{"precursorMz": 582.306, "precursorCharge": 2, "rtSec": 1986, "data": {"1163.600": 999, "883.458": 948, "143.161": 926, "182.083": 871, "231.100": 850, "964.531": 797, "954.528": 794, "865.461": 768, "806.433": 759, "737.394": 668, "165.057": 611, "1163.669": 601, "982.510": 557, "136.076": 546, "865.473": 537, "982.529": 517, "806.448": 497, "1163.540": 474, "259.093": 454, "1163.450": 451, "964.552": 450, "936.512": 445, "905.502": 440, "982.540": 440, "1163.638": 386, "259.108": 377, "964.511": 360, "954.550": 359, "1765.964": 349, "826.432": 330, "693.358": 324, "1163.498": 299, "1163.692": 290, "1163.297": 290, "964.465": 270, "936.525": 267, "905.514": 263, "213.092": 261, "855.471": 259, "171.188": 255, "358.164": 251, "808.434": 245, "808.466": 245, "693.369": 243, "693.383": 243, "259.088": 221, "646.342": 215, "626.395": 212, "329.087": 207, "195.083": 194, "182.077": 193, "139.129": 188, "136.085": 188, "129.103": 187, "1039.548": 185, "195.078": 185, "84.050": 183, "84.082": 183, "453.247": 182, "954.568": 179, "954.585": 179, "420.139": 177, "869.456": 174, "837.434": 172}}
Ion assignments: y1 = 182.08, y6 = 693.37, y7 = 806.45, y8 = 905.51, b2 = 259.09, b3 = 358.16, b7 = 826.43, b8 = 883.46, b9 = 982.53, b6-18 = 737.39, b7-18 = 808.43, b8-18 = 865.46, b9-18 = 964.53, a2 = 231.10, a8 = 855.47, a9 = 954.53, precursor = 1163.60, immonium Y = 136.08
Plausible peptides:
* EEVIRQAGVY	99%
Formula: C51H82N14O17
Share of listed intensity explained: 41%
Source protein: Cytosolic 5'-nucleotidase 3A (NT5C3A, Q9H0P0)
Protein positions: 211-220
Precursor neutral mass: 1162.597 Da

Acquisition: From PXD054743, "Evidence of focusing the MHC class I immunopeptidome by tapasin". The sample under study is from Homo sapiens. Sample conditions: strain: LCL 721.220; material: B-lymphoblast cell line; genotype: HLA-B*44:02 with tapasin; extract: MHC class I immunoaffinity purified peptides, acid eluted; fraction: 1. Measurement was carried out with no protease digestion. Tandem mass spectra were obtained on TripleTOF 5600.